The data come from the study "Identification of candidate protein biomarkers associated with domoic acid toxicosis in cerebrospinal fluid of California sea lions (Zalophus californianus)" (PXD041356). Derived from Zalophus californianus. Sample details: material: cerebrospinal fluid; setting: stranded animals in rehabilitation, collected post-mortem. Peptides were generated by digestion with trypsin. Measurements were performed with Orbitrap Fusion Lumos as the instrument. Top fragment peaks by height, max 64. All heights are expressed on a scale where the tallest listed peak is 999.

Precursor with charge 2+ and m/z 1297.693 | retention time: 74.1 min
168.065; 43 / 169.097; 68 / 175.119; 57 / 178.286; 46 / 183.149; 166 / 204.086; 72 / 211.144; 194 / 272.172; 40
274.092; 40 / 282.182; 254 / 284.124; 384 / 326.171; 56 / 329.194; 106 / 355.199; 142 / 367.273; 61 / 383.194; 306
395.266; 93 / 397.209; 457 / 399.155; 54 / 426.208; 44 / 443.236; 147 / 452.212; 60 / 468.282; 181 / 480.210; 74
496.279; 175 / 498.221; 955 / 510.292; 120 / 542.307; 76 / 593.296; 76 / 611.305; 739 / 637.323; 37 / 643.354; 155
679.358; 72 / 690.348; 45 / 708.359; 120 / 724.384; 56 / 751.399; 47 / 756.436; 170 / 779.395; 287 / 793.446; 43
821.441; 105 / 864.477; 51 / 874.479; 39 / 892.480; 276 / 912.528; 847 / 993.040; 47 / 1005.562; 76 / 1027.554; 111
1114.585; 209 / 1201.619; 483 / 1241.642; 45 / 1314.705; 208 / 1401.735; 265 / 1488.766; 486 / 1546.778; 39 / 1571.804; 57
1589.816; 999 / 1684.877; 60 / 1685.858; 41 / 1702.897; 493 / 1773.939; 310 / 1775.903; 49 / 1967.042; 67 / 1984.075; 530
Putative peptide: IPADVDPLAITSSLSSDGVLTVNGPR
Confidence: 99%
Molecular formula: C112H188N30O40
Explained intensity: 88%
Backbone bonds with an ion: 23 of 25
From protein: Alpha-crystallin B chain (CRYAB, A0A6J2BWW3)
Taxon: Zalophus californianus
Fragment matches:
169.097,internal PA
175.119,y1
183.149,a2
211.144,b2
272.172,y2
282.182,b3
284.124,internal PAD
326.171,internal DPL
329.194,y3
383.194,internal PADV
395.266,internal PLAI
397.209,b4
426.208,y4-NH3
443.236,y4
468.282,a5
496.279,b5
498.221,internal PADVD
542.307,y5
593.296,b6-H2O
611.305,b6
643.354,y6
690.348,b7-H2O
708.359,b7
756.436,y7
793.446,a8
821.441,b8
892.480,b9
912.528,y9
1005.562,b10
1027.554,y10
1114.585,y11
1201.619,y12
1314.705,y13
1401.735,y14
1488.766,y15
1571.804,y16-H2O
1589.816,y16
1684.877,y17-H2O
1702.897,y17
1773.939,y18
1967.042,y20-NH3
1984.075,y20